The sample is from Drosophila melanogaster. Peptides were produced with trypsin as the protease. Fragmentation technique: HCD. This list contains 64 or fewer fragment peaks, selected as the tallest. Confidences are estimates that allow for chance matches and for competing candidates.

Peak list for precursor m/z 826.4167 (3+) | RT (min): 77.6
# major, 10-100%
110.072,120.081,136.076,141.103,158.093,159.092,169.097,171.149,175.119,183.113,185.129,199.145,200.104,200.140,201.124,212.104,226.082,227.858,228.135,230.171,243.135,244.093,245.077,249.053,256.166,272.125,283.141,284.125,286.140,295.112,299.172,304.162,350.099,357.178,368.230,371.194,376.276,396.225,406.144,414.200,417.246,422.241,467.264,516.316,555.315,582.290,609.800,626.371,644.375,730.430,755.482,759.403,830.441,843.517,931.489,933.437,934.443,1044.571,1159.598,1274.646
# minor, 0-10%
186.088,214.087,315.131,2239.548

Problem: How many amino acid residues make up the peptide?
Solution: 22 residues long.

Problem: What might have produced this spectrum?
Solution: VVGDLAQFM[+15.9949]VQNDLTADQVLER [very strong]

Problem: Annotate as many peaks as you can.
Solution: 120.081 imm. F, 158.093 y1-NH3, 171.149 a2, 175.119 y1, 199.145 b2, 256.166 b3, 272.125 int. VGD, 286.140 int. GDL, 304.162 y2, 315.131 int. ADQ, 357.178 int. GDLA, 371.194 b4, 414.200 int. ADQV, 417.246 y3, 516.316 y4, 555.315 b6, 644.375 y5, 759.403 y6, 830.441 b8, 931.489 y8, 1044.571 y9, 1159.598 y10

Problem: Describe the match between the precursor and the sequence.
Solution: Computed m/z 826.4162, giving +0.6 ppm error.